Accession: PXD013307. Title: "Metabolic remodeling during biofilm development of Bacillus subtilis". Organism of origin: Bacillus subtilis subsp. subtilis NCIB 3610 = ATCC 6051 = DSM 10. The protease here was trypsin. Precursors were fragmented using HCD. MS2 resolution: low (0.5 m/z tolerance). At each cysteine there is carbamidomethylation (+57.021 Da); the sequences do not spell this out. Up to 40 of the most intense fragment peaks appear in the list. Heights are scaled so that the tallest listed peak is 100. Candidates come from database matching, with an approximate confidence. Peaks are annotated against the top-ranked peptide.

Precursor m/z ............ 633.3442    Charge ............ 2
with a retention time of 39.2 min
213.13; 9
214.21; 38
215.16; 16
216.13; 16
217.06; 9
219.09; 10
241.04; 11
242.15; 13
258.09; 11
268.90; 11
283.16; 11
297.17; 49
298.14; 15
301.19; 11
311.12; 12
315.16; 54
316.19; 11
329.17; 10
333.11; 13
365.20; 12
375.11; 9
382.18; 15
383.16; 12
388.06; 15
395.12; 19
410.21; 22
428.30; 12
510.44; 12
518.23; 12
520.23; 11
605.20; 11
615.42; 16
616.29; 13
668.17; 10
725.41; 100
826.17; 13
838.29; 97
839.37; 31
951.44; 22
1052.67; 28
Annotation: 395.12 is y_3+, 510.44 is y_4+, 668.17 is y_6+, 725.41 is y_7+, 838.29 is y_8+, 951.44 is y_9+, 1052.67 is y_10+, 214.21 is b_2+, 315.16 is b_3+, 428.30 is b_4+, 297.17 is b_3-H2O+, 410.21 is b_4-H2O+, 839.37 is y_8+ iso1
Putative IDs:
1. VNTILGGTDFTK (99%)
Modifications: none; Calculated mass: 1264.6663 Da; Mass error: +5.9 ppm; Intensity explained: 60%; Bonds covered: 7 of 11; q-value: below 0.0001; Protein: Probable licABCH operon regulator (licR, P46321); Measured neutral mass: 1264.674 Da